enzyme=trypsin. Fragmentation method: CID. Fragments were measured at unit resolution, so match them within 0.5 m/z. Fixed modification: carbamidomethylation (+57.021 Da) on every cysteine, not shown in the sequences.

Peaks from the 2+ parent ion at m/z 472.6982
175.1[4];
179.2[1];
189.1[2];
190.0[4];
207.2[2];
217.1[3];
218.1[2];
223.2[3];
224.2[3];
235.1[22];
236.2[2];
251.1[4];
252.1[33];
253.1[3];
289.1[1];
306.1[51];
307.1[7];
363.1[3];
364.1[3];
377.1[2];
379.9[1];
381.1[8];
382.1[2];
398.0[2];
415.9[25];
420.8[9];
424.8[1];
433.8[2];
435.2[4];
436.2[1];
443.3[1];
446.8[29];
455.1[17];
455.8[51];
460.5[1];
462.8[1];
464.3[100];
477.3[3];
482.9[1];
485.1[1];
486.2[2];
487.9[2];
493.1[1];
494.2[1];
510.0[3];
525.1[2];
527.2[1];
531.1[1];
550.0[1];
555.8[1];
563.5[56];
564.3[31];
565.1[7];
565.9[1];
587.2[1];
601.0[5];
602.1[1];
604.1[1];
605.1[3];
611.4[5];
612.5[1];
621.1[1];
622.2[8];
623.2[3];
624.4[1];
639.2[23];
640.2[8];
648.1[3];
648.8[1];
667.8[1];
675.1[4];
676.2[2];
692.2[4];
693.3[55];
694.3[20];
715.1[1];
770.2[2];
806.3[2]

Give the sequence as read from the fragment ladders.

Neutral precursor mass: 943.382 Da, from m/z 472.6982 at charge 2+.

y series, reading in from the C-terminus, initial value water plus a proton (19.018):
y1 175.1: +156.1 = R
y2 306.1: +131.0 = M
y3 435.2: +129.1 = E
y5 693.3: +258.1 = possibly E + E
Last y -> MH+ (whole peptide): 251.1 = possibly H + N (order not shown)

b series, read from the N-terminus, starting from a proton (1.007):
b2 252.1: +251.1 = possibly H + N (order not shown)
b3 381.1: +129.0 = E
b5 639.2: +258.1 = possibly E + E
From the end of the b ladder to the whole peptide (MH+, less water): 287.2 = possibly M + R, or T + W (order not shown)

b 381.1 plus y 435.2 differs from the neutral mass plus two protons by 129.1 = E

These steps get as far as <gap 251.1>EEEMR, leaving the gaps open.

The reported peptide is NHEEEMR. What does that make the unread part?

251.1 = NH (calculated 251.102)
The peptide's calculated mass is 943.382 Da.

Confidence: confident, 99%
Peak annotations:
m/z 693.3: y5+
m/z 306.1: y2+
m/z 252.1: b2+
m/z 415.9: y6++
m/z 639.2: b5+
m/z 235.1: b2-NH3+
m/z 694.3: y5+ isotope
m/z 622.2: b5-NH3+
m/z 640.2: b5+ isotope
m/z 381.1: b3+
m/z 435.2: y3+
m/z 175.1: y1+
m/z 364.1: b3-NH3+
m/z 623.2: b5-NH3+ isotope
m/z 224.2: a2+
m/z 363.1: b3-H2O+
m/z 382.1: b3+ isotope
m/z 436.2: y3+ isotope